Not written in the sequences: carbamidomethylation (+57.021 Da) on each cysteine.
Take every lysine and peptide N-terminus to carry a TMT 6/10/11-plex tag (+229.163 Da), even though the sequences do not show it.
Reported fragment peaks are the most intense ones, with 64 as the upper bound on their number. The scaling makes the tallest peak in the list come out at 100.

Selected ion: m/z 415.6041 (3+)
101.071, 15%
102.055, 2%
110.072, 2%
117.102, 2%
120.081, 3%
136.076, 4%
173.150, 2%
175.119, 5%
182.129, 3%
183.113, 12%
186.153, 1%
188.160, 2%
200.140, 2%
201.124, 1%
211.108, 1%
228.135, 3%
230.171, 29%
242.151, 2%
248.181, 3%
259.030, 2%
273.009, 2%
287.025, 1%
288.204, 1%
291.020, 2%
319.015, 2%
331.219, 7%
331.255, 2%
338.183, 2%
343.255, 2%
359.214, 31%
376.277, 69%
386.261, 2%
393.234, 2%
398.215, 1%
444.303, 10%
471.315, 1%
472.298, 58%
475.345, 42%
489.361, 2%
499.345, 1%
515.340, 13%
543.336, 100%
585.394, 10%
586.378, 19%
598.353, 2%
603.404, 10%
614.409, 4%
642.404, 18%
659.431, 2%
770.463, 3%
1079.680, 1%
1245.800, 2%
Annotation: y1 +K = 376.277, y2 +V = 475.345, y3 +Q = 603.404, b1 +E = 359.214, b2 +L = 472.298, b3 +A = 543.336, b4 +V = 642.404, b5 +Q = 770.463, y3-H2O = 585.394, y3-NH3 = 586.378, a1 = 331.219, a2 = 444.303, a3 = 515.340, a4 = 614.409, VQ-CO internal = 200.140, VQ internal = 228.135, imm. Q = 101.071, imm. E = 102.055, tag ion = 230.171
Sequence: ELAVQVK
Confidence: 0.99
Close rivals: nothing close
Precursor mass error: -0.1 ppm
Matched intensity: 86%
Bond coverage: 6 of 6
Protein's organism: Homo sapiens
Order not fixed by the main ion series: none

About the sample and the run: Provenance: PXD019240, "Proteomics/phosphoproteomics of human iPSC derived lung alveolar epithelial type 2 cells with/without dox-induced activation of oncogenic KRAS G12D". Sample from Homo sapiens. Sample details: strain: iPSC line with NKX2-1 GFP and SFTPC tdTomato reporters; material: iPSC-derived alveolar epithelial type 2 cells; genotype: doxycycline-inducible KRAS G12D in AAVS1; extract: whole proteome; tmt mix: doxycycline vs vehicle. Protease used: trypsin. Spectra from Q Exactive HF-X. Processing: isotope clusters collapsed and converted to charge 1; other peaks left as measured.